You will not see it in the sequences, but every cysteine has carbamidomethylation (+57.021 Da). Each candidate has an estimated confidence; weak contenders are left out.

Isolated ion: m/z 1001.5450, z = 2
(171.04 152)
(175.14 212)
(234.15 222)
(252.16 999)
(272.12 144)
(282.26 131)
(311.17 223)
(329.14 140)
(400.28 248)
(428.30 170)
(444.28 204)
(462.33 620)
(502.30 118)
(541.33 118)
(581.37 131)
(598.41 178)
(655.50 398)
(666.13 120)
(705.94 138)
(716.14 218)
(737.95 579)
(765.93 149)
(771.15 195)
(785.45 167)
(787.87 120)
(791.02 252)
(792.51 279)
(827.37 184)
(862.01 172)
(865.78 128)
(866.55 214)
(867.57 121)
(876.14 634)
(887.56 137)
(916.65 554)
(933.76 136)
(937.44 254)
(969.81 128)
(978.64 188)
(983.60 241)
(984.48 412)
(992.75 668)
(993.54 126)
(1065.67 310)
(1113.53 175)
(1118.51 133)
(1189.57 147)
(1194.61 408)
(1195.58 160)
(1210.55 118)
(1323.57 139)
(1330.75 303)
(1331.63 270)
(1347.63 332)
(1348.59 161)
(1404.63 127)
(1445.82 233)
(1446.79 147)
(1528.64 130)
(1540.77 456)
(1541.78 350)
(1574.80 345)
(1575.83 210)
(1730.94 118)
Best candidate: GITGVEDK(+8)ESWHGK(+8)PLPK(+8) [99%]
Modified residues: a heavy SILAC label on K8, a heavy SILAC label on K14 and a heavy SILAC label on K18 | Monoisotopic mass: 2001.0746 Da | Precursor mass error: +0.4 ppm | Share of listed intensity explained: 68% | Bonds covered: 14 of 17 | Protein match: Transketolase (TKT, P29401) | Protein's organism: Homo sapiens | Precursor neutral mass: 2001.075 Da | Stretches of unproven order: G1-I2, P15-L16, P17-K18
Fragment ions:
252.16	y2
992.75	precursor-H2O^2
876.14	b16^2
462.33	y4
916.65	y16^2
1540.77	b14
1194.61	y10
655.50	y6
1541.78	b14 M+1
1574.80	y13
1347.63	b12
1065.67	y9
1330.75	y11
792.51	y7
1331.63	y11 M+1
937.44	b9
400.28	a5
1445.82	y12
311.17	b4-H2O
234.15	y2-H2O
1575.83	y13 M+1
444.28	y4-H2O
978.64	y8
598.41	y5
428.30	b5
1348.59	b12 M+1
1195.58	y10 M+1
171.04	b2
1446.79	y12 M+1
272.12	b3
329.14	b4
581.37	y5-NH3
1404.63	b13
666.13	y11^2
787.87	y13^2
1210.55	b11
1730.94	y15

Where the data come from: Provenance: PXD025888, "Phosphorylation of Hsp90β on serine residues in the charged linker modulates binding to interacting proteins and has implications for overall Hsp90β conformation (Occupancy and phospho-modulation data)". In terms of species, the sample is from Homo sapiens. What were the spectra measured on? Orbitrap Fusion. Fragment masses are of low resolution, good to about 0.5 m/z.